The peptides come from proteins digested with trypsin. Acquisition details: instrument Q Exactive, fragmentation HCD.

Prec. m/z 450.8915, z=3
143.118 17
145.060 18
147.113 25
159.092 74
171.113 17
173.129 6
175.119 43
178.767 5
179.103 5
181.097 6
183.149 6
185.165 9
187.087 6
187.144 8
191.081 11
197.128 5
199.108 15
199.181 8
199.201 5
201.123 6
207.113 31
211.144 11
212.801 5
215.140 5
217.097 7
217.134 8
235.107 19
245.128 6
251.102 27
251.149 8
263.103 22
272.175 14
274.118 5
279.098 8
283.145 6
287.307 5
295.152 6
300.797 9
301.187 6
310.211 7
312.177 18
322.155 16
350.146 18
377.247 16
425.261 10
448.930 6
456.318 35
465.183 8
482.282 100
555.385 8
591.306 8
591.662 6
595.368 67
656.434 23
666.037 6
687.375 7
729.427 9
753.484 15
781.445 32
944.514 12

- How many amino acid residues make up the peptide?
  Peptide length = 11 residues.

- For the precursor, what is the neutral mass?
  1349.653 Da, obtained as 3 × (m/z − 1.00728).

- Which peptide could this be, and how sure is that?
  GSFDYWIGLHR - confident

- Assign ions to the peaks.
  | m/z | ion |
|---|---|
| 482.28 | y4 |
| 159.09 | immonium W |
| 595.37 | y5 |
| 175.12 | y1 |
| 781.45 | y6 |
| 207.11 | int(SF-CO) |
| 251.10 | int(DY-CO) |
| 263.10 | int(FD) |
| 235.11 | int(SF) |
| 312.18 | y2 |
| 145.06 | b2 |
| 171.11 | int(IG) |
| 143.12 | int(IG-CO) |
| 944.51 | y7 |
| 425.26 | y3 |
| 251.15 | int(LH) |
| 279.10 | int(DY) |
| 217.10 | int(SF-H2O) |
| 295.15 | y2-NH3 |
| 274.12 | b3-H2O |

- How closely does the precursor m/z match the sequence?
  The calculated m/z equals 450.8912; accordingly, the error equals +0.7 ppm.

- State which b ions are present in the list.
  b2.

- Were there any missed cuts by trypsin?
  No, none.

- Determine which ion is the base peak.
  m/z: 482.282 | Ion: y4 | Description: the last 4 residues (GLHR), charge 1+